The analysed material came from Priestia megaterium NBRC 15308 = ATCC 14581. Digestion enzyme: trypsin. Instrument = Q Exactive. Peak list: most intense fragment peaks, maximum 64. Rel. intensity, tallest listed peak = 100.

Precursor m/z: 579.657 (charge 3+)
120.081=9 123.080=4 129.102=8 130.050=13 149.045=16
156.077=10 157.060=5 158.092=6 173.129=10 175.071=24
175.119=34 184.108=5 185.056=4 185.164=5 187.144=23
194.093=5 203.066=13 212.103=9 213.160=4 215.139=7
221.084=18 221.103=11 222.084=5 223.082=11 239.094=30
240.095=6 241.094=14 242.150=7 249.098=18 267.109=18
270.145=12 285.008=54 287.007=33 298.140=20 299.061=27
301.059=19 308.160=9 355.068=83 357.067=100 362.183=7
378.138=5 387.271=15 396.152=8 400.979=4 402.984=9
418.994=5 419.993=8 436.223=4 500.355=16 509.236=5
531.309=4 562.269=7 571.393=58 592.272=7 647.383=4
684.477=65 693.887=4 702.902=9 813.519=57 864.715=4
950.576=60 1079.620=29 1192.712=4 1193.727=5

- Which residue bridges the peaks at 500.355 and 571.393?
  The peaks are 71.038 apart, matching alanine (A) with residue mass 71.037.

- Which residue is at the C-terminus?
  Arginine, symbol R.

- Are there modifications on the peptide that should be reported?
  Negative.

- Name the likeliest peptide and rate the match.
  DSLQTIEHEIALLVR (prob. 0.99)

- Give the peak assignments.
  175.119 [y1], 387.271 [y3], 500.355 [y4], 571.393 [y5], 684.477 [y6], 813.519 [y7], 950.576 [y8], 1079.620 [y9], 1192.712 [y10], 647.383 [y11 2+], 203.066 [b2], 158.092 [y1-NH3], 531.309 [y9-H2O 2+], 702.902 [y12-NH3 2+], 185.056 [b2-H2O], 298.140 [b3-H2O], 175.071 [a2], 378.138 [internal EHE-H2O], 396.152 [internal EHE], 509.236 [internal IEHE]